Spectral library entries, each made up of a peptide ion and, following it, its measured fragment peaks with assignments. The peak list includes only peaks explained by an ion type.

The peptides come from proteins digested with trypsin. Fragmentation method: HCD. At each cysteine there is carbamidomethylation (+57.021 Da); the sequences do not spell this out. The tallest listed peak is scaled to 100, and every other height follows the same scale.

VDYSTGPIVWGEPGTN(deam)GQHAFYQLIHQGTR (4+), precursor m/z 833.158
244.11 9 int(WG)
251.10 10 int(YS)
256.13 9 int(TGP)
268.17 9 int(GPI)
286.15 7 int(VW)
310.21 12 int(PIV)
333.19 15 y3
367.24 10 int(GPIV)
371.16 12 int(PGTN(deam))
373.15 14 int(WGE)
378.17 8 b3
461.25 16 y4
598.31 48 y5
676.00 40 y18^3
711.39 26 y6
735.89 8 y12^2
736.39 9 y12^2 13C
824.48 14 y7
828.43 32 y14^2
885.94 22 y15^2
932.47 8 b9
935.50 10 y8-17
936.47 10 y16^2
952.54 10 y8
964.98 11 y17^2
965.47 19 y17^2 13C
1004.50 16 y18-18^2
1013.50 100 y18^2
1106.53 36 y20^2
1115.60 18 y9
1190.57 8 y21-18^2
1199.58 25 y21^2
1262.67 21 y10
1333.70 19 y11
1470.76 8 y12
1655.83 8 y14
Conf.: confident